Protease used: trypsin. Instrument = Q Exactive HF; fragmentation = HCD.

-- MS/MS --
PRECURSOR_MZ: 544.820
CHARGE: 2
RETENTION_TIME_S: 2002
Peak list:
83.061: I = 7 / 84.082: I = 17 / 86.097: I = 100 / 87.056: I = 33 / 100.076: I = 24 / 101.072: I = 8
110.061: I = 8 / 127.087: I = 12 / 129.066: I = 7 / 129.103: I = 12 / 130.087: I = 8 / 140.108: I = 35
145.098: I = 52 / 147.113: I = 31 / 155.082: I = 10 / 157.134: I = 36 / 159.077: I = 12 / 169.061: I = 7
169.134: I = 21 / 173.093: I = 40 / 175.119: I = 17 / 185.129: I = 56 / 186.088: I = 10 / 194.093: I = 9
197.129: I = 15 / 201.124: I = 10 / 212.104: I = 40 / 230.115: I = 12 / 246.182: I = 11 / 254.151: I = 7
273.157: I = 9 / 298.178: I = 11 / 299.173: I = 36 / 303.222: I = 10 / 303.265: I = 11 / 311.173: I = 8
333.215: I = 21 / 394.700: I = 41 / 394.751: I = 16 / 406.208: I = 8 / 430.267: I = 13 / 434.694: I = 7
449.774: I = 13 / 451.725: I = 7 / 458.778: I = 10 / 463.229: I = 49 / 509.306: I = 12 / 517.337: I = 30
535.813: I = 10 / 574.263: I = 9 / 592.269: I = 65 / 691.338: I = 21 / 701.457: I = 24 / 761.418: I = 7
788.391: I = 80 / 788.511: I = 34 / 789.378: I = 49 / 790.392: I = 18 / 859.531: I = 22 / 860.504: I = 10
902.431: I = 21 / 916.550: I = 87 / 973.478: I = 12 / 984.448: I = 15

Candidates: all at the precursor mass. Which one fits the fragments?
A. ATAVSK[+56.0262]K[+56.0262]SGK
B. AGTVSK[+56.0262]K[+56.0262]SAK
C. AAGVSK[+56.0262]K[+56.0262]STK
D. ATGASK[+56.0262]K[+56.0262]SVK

D (ATGASK[+56.0262]K[+56.0262]SVK). b and y ions matched: 5 for A, 6 for B, 3 for C and 13 for D.

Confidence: highly likely, 90%
Annotation:
147.113	y1
246.182	y2
333.215	y3
517.337	y4
701.457	y5
394.751	y6²⁺
859.531	y7
430.267	y7²⁺
916.550	y8
458.778	y8²⁺
509.306	y9²⁺
173.093	b2
230.115	b3
129.103	y1-H2O
130.087	y1-NH3
449.774	y8-H2O²⁺
155.082	b2-H2O
212.104	b3-H2O
145.098	a2
535.813	precursor-H2O²⁺
84.082	immonium K-NH3